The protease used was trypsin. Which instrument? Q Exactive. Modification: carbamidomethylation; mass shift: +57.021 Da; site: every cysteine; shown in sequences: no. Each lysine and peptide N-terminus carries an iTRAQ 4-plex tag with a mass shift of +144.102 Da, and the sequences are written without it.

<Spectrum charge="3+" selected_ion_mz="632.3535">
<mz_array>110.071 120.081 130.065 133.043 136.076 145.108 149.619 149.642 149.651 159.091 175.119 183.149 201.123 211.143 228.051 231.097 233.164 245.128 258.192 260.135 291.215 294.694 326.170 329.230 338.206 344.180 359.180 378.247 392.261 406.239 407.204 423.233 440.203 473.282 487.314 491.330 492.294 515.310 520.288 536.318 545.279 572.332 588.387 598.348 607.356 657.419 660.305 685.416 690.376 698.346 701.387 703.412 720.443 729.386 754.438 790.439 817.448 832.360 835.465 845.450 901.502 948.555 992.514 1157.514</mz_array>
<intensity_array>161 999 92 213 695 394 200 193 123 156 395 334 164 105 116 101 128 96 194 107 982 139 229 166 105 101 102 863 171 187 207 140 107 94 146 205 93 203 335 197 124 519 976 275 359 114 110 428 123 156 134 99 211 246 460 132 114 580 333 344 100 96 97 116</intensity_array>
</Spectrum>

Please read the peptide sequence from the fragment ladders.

The precursor is at m/z 632.3535, its charge is 3+, and its neutral mass is 1894.039 Da.

In the y series, reading runs from the C-terminus and begins at water plus a proton (19.018):
y1 291.215: +272.197 = K(+144.10)
y2 378.247: +87.032 = S
y3 491.330: +113.083 = L/I
y4 588.387: +97.057 = P
y5 703.412: +115.025 = D
y6 790.439: +87.027 = S
Gap from the last y ion to MH+: 1104.61 = an unresolved gap

b-ion series, N-terminus onward, starting at 1.007 (a proton):
b1 258.192: +257.185 = L/I with the terminal +144.10
b2 329.230: +71.038 = A
b3 515.310: +186.080 = W
b4 572.332: +57.022 = G
b5 685.416: +113.084 = L/I
b6 845.450: +160.034 = C(+57.02)
b7 992.514: +147.064 = F

Between the cleavages of b 992.514 and y 790.439, by the precursor mass: 113.10 = L/I

Result: LAWGLCFLSDPISK, 1894.027 Da (calculated). These steps cannot tell L from I.

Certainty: 0.90
Annotation:
120.081: imm F
291.215: y1
588.387: y4
378.247: y2
572.332: b4
685.416: b5
145.108: whole tag
845.450: b6
183.149: internal PI-CO
326.170: internal DPI
133.043: imm C(cam)
491.330: y3
515.310: b3
258.192: b1
329.230: b2
201.123: internal LS
159.091: imm W
487.314: a3
294.694: y4++
790.439: y6
657.419: a5
817.448: a6
211.143: internal PI
703.412: y5
992.514: b7